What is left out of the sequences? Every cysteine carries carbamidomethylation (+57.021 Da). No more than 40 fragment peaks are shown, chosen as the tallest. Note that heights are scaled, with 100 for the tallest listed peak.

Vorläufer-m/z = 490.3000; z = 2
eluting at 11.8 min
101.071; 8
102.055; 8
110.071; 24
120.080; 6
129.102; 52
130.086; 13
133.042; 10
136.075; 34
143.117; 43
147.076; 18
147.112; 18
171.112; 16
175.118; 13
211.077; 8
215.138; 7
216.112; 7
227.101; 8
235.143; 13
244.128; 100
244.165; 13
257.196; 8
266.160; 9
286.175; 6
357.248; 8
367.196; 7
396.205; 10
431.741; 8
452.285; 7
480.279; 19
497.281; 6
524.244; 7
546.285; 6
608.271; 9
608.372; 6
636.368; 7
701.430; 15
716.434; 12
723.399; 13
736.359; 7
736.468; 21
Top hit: KKPPTALPQ
Estimated confidence: possible
Fragment ions: 147.076 is y1, 244.128 is y2, 723.399 is y7, 257.196 is b2, 736.468 is b7, 227.101 is y2-NH3, 286.175 is int TAL, 367.196 is int PPTA, 480.279 is int PPTAL, 101.071 is immonium Q

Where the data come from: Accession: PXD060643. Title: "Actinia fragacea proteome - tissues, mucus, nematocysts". Source organism: Actinia fragacea. Sample conditions: extract: SDT buffer protein extract, trypsin digest. Proteins were digested with trypsin. The instrument in this experiment was Q Exactive HF; ions were fragmented by HCD.